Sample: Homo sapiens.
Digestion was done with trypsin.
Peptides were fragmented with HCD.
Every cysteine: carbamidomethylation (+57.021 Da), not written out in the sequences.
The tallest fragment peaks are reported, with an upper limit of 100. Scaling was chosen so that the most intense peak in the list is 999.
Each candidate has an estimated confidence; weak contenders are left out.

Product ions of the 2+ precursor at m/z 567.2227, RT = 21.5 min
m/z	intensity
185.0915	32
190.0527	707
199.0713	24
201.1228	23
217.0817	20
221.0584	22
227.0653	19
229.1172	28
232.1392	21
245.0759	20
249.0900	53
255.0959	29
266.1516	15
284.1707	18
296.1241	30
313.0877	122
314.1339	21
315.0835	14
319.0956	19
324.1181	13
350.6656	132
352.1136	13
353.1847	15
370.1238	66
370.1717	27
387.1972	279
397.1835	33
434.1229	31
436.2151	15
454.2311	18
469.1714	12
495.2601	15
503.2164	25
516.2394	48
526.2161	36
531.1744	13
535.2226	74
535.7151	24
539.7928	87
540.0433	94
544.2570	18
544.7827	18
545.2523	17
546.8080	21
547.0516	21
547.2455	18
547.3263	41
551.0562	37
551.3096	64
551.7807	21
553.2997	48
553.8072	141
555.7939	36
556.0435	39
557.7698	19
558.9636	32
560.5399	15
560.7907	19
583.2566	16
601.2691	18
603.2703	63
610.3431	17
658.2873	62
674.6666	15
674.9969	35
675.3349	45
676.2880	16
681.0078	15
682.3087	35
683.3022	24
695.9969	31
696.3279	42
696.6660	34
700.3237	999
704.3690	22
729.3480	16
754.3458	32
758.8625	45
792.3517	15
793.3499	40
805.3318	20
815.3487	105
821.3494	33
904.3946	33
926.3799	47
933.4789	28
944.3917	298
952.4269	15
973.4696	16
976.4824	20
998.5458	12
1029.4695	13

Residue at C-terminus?
Residue: arginine (R).

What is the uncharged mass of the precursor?
1132.431 Da, obtained as 2 × (m/z − 1.00728).

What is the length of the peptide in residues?
9 amino acid residues.

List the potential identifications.
1. (+42.01)-M(+15.99)EDPSEPDR, 99%

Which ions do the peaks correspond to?
700.3237 [y6]; 190.0527 [b1]; 944.3917 [y8]; 387.1972 [y3]; 350.6656 [y6++]; 815.3487 [y7]; 535.2226 [precursor-CH4SO++]; 370.1238 [b3-CH4SO]; 603.2703 [y5]; 516.2394 [y4]; 926.3799 [y8-H2O]; 526.2161 [internal PSEPD]; 682.3087 [y6-H2O]; 185.0915 [internal PS]; 434.1229 [b3]; 296.1241 [internal PSE-H2O]; 255.0959 [b2-CH4SO]; 370.1717 [y3-NH3]; 683.3022 [y6-NH3]; 199.0713 [internal SE-H2O]; 314.1339 [internal PSE]; 217.0817 [internal SE]; 245.0759 [internal ED]; 227.0653 [internal ED-H2O]; 319.0956 [b2]; 531.1744 [b4]

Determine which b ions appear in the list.
b1, b2, b3 and b4.

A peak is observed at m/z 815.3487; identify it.
The peak at m/z 815.3487 is y7: the last 7 residues (DPSEPDR), charge 1+.